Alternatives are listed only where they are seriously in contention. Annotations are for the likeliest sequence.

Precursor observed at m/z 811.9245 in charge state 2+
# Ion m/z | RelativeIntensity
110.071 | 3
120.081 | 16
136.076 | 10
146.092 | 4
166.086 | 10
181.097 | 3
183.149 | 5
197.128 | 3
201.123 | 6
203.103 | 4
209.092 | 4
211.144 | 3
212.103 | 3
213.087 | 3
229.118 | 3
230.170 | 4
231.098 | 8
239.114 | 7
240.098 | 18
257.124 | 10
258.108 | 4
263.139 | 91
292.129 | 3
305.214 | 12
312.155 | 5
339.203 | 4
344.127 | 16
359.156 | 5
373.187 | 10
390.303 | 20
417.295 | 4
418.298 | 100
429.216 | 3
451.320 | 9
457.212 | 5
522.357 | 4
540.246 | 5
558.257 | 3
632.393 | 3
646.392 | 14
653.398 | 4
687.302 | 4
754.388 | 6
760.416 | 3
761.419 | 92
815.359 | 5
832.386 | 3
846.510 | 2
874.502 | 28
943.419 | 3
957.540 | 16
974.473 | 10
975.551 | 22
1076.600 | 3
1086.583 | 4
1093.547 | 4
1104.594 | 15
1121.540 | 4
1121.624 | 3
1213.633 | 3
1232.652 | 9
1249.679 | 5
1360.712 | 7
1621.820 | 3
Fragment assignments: 120.081 imm. F, 166.086 y1, 201.123 DI-28 internal, 203.103 TE-28 internal, 213.087 TE-18 internal, 229.118 DI internal, 231.098 TE internal, 240.098 EQ-18 internal, 257.124 QQ internal, 258.108 EQ internal, 263.139 y2, 305.214 tag ion, 344.127 PMD internal, 359.156 TEQ internal, 373.187 y3-18, 390.303 a1, 418.298 b1, 457.212 PMDI internal, 558.257 PMDIT internal, 646.392 b3, 687.302 PMDITE internal, 761.419 b4, 846.510 a5, 874.502 b5, 957.540 b6-18, 975.551 b6, 1076.600 a7, 1086.583 b7-18, 1104.594 b7, 1232.652 b8, 1360.712 b9
Candidate: [TMTpro]-IPMDITEQQPF - 0.99
Modified residues: a TMTpro tag on the N-terminus
Calculated mass: 1621.8346 Da
Mass error: -0.1 ppm
Matched intensity: 79%
Backbone bonds with an ion: 9 of 10
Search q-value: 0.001
Species: Rattus norvegicus
Order not fixed by the main ion series: P2-M3

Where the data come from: Sample source (organism): Rattus norvegicus. Sample conditions: material: hippocampus; time: young adult (8 weeks old at start); tmt mix: ethanol gavage and water gavage rats; fraction: 23. Protease used: trypsin. The mass spectrometer used for acquisition was Q Exactive HF.